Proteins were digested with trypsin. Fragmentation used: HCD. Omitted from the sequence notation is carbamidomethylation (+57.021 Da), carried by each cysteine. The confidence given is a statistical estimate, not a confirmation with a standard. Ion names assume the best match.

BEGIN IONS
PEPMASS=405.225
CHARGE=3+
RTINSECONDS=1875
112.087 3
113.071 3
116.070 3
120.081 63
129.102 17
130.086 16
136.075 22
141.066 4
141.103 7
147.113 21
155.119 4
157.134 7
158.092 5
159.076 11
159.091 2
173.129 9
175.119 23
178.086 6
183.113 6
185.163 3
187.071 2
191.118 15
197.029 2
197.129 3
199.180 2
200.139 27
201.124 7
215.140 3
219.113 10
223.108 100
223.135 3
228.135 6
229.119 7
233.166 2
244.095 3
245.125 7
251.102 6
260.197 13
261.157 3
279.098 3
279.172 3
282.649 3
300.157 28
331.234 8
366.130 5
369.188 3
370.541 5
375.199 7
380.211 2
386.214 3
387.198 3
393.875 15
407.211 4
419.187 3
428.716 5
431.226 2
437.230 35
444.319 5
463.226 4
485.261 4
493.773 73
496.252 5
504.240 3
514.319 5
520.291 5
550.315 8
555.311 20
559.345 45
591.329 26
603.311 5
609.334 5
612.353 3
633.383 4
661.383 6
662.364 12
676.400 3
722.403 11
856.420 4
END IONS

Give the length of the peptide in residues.
10 residues long.

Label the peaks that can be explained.
imm. R-NH3 112.09, y1-NH3 158.09, y1 175.12, a2 200.14, b2 228.14, internal VEA 300.16, y3 375.20, y6++ 380.21, y7-NH3++ 428.72, y7++ 437.23, y8-NH3++ 485.26, y8++ 493.77, y4 504.24, y9++ 550.32, y5 603.31, y7-NH3 856.42

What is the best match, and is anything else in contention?
NLLNRVEAER [0.99]

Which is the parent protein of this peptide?
EVI5-like protein (EVI5L, Q96CN4, Homo sapiens), residues 595 to 604 (other genes whose proteins hold it: 1).

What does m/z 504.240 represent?
Ion: y4. m/z: 504.240. Corresponds to the last 4 residues (EAER), charge 1+.

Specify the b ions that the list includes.
b2.

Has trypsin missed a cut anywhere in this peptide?
Missed cleavages: 1; C-terminal to R5.